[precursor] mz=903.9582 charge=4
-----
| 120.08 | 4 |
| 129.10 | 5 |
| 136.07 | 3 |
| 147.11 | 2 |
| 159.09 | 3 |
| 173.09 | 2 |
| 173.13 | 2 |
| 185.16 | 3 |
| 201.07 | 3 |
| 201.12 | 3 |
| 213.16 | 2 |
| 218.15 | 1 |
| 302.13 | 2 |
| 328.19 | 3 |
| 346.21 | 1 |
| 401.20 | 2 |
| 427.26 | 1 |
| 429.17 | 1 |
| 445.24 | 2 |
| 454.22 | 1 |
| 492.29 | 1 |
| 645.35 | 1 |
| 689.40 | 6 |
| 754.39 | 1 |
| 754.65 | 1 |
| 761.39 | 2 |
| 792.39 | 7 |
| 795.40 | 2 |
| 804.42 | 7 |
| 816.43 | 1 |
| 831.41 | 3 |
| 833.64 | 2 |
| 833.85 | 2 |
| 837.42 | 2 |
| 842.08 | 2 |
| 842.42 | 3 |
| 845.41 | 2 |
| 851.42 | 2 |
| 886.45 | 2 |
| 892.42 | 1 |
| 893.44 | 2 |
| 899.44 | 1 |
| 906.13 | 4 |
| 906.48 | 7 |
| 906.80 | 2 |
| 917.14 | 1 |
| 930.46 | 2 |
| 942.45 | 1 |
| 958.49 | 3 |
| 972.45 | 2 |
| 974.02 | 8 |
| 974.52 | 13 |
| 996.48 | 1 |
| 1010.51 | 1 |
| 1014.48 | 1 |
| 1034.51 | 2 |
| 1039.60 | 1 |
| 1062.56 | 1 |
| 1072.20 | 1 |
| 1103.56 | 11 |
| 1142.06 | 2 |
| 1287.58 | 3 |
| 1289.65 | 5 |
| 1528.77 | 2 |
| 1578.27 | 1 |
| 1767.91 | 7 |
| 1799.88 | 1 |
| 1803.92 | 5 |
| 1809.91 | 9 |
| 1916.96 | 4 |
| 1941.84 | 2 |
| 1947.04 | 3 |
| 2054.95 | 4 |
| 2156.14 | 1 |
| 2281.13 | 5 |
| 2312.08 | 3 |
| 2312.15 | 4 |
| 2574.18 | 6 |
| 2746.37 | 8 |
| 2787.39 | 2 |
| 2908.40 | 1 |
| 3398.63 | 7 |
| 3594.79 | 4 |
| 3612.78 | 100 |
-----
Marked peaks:
- 120.08: Imm-F
- 136.07: Imm-Y
- 173.09: b2
- 302.13: b3
- 401.20: b4
- 454.22: y7++
- 492.29: y4
- 899.44: precursor-H2O++++
- 974.02: b17++
- 974.52: b17++ isotope
- 1039.60: b10
- 1941.84: y16
- 1947.04: b17
- 2054.95: y17
- 2312.08: y19-H2O
- 2574.18: y21
Top hit: TAEVLANKIVPFFKLC[+57.0215]DEQLSSQSHYDFGLR, 0.90
Modified residues: carbamidomethylation on C16
Chemical formula: C163H250N42O49S
Monoisotopic mass: 3611.8083 Da
Mass error: -1.3 ppm
Precursor neutral mass: 3611.804 Da

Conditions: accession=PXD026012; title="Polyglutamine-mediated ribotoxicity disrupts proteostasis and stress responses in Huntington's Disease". The study covers Homo sapiens and Mus musculus. Recorded for this sample: method: HCD, Orbitrap MS/MS peak list (MaxQuant). Proteolysis: trypsin. Fragments with a clear isotope pattern were recalculated as singly charged ions.